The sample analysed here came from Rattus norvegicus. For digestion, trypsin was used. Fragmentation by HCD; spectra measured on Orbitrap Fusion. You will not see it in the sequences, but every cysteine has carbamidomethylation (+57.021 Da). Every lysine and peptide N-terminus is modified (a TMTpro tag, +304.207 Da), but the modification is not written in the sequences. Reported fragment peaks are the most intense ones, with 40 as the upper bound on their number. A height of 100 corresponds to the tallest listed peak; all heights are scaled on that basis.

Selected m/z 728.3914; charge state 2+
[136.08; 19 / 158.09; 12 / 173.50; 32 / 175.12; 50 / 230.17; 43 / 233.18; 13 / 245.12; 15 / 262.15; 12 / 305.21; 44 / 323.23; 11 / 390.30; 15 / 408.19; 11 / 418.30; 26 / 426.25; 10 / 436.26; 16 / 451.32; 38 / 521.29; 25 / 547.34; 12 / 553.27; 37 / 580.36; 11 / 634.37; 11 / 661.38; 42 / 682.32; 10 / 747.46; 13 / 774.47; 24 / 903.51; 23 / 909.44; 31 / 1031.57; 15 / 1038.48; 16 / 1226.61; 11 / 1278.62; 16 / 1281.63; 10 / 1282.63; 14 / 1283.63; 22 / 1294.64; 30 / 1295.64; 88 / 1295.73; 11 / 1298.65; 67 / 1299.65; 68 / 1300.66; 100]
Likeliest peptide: LENLEQYSR, near certain, 99%
PTMs: only the fixed ones | Formula: C57[13C]7H103N15[15N]2O21 | Intensity explained: 38% | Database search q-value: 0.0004 | Source protein: Neuronal pentraxin-1 (Nptx1, P47971) | Location: 144-152 | Taxon: Rattus norvegicus | Neutral mass: 1454.768 Da | Residues whose order the peaks leave open: none
Peak annotations: 136.08: Imm-Y; 158.09: y1-NH3; 175.12: y1; 245.12: y2-NH3; 262.15: y2; 305.21: cleaved tag; 390.30: a1; 408.19: y3-NH3; 418.30: b1; 547.34: b2; 553.27: y4; 661.38: b3; 682.32: y5; 774.47: b4; 903.51: b5; 909.44: y7; 1031.57: b6; 1038.48: y8